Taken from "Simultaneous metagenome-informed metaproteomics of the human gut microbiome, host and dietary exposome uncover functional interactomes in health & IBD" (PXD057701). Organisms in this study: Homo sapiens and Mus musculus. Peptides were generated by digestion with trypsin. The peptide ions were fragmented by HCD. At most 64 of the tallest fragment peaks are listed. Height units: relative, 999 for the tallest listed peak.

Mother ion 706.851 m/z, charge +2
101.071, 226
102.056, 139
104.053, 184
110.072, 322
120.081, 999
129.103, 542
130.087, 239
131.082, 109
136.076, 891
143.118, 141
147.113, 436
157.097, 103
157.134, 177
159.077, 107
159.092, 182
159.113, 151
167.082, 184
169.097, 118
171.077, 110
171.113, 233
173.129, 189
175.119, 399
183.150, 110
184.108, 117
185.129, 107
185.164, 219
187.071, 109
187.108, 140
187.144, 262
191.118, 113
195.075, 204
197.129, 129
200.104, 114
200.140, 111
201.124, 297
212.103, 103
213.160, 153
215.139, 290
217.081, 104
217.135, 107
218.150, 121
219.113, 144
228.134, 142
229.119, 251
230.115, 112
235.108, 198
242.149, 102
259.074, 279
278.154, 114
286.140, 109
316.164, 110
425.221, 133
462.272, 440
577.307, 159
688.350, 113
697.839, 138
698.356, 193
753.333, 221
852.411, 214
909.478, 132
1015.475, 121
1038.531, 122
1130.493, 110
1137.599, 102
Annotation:
147.113 → y1 +K
278.154 → y2 +M
425.221 → y3 +F
1038.531 → y9
1137.599 → y10 +V
129.103 → y1-H2O
130.087 → y1-NH3
212.103 → b2-CH4SO
259.074 → b2-NH3
101.071 → a1
697.839 → prec-H2O²⁺
102.056 → imm E
104.053 → imm M
120.081 → imm F
Best candidate: QM[+15.9949]VEAQLATFMK (prob. 99%)
Calculated mass: 1411.6840 Da
Intensity explained: 29%
Cleavages seen: 5 of 11
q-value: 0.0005
Source protein: Protein S100-A9 (S100a9, P31725)
Organism: Mus musculus
Measured neutral mass: 1411.687 Da
Order not fixed by the main ion series: Q1-M2, E4-T9